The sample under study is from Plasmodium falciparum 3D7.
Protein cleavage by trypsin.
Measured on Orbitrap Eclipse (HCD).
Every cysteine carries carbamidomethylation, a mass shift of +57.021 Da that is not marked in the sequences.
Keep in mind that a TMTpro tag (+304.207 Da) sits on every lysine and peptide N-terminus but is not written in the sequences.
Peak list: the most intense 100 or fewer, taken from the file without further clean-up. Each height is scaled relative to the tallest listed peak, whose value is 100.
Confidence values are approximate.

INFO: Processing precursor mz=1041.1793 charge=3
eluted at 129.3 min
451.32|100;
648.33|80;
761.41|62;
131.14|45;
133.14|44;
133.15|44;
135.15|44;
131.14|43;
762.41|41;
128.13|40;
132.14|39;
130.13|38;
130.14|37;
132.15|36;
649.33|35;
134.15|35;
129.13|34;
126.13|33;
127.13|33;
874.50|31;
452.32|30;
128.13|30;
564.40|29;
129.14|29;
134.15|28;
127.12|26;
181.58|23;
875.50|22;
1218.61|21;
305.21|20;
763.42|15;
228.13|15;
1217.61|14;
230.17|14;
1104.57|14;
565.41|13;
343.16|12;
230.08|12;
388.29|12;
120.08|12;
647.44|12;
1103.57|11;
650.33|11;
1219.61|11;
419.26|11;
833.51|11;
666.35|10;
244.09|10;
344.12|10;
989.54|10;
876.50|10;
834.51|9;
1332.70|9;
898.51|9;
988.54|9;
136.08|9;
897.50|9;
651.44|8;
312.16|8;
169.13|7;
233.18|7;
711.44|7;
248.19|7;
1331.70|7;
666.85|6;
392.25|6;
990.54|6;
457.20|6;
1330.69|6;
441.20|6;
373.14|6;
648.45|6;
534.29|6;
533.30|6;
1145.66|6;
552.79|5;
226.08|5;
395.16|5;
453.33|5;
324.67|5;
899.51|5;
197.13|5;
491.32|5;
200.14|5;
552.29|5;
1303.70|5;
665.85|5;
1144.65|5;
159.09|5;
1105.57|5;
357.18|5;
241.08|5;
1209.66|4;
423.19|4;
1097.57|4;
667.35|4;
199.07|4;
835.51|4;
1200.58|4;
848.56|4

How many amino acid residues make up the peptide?
Residues: 21.

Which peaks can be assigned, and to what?
y1	451.32
y2	564.40
y3	711.44
y5	897.50
b1	419.26
b2	533.30
b3	648.33
b4	761.41
b5	874.50
b6	988.54
b7	1103.57
b8	1217.61
b9	1330.69
y3-CH4SO	647.44
y5-CH4SO	833.51
b8-NH3	1200.58
int. LN-CO	200.14
int. NE-H2O	226.08
int. LN	228.13
int. ND	230.08
int. NE	244.09
int. NDI	343.16
int. NDN	344.12
int. LNE	357.18
int. NEE	373.14
int. LNDN	457.20
whole tag	305.21
tag reporter	126.13
tag reporter	127.12
tag reporter	127.13
tag reporter	128.13
tag reporter	128.13
tag reporter	129.13
tag reporter	129.14
tag reporter	130.13
tag reporter	130.14
tag reporter	131.14
tag reporter	131.14
tag reporter	132.14
tag reporter	132.15
tag reporter	133.14
tag reporter	133.15
tag reporter	134.15
tag reporter	134.15
tag reporter	135.15
y1 iso1	452.32
y1 iso2	453.33
y2 iso1	565.41
y3-CH4SO iso1	648.45
b3 iso1	649.33
b3 iso2	650.33
b4 iso1	762.41
b4 iso2	763.42
y5-CH4SO iso1	834.51
y5-CH4SO iso2	835.51
b5 iso1	875.50
b5 iso2	876.50
y5 iso1	898.51
y5 iso2	899.51
b6 iso1	989.54
b6 iso2	990.54
b7 iso1	1104.57
b7 iso2	1105.57
b8 iso1	1218.61
b8 iso2	1219.61
b9 iso1	1331.70
b9 iso2	1332.70

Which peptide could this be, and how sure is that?
NNDILNDNILNEELS[+79.9663]EGEM[+15.9949]IK (99%)

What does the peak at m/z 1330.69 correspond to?
The peak at m/z 1330.69 belongs to b9, i.e. the first 9 residues (NNDILNDNI), charge 1+.

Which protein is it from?
U4/U6.U5 small nuclear ribonucleoprotein, putative (PF3D7_0818000, C0H4V5), residues 302 to 322.